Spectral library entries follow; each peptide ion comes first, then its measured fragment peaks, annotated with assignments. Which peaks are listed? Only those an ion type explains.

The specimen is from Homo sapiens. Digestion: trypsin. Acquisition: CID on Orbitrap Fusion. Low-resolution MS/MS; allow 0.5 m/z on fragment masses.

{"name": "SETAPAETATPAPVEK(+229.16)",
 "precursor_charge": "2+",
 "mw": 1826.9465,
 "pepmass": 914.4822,
 "peaks": [[376.33, 3, "y1"], [505.33, 3, "y2"], [668.28, 5, "b7-18"], [686.27, 4, "b7"], [701.42, 15, "y4"], [702.42, 3, "y4 M+1"], [711.44, 18, "y12-18(2+)"], [720.44, 40, "y12(2+)"], [755.87, 7, "y13(2+)"], [769.22, 5, "b8-18"], [787.27, 6, "b8"], [806.38, 3, "y14(2+)"], [840.26, 9, "b9-18"], [858.19, 5, "b9"], [869.58, 100, "y6"], [941.19, 20, "b10-18"], [942.24, 3, "b10-18 M+1"], [959.17, 11, "b10"], [970.50, 36, "y7"], [1041.22, 13, "y8"], [1042.24, 4, "y8 M+1"], [1142.35, 19, "y9"], [1143.45, 3, "y9 M+1"], [1439.72, 8, "y12"], [1440.62, 2, "y12 M+1"], [1452.58, 2, "b15"]]}
Est. probability: 99%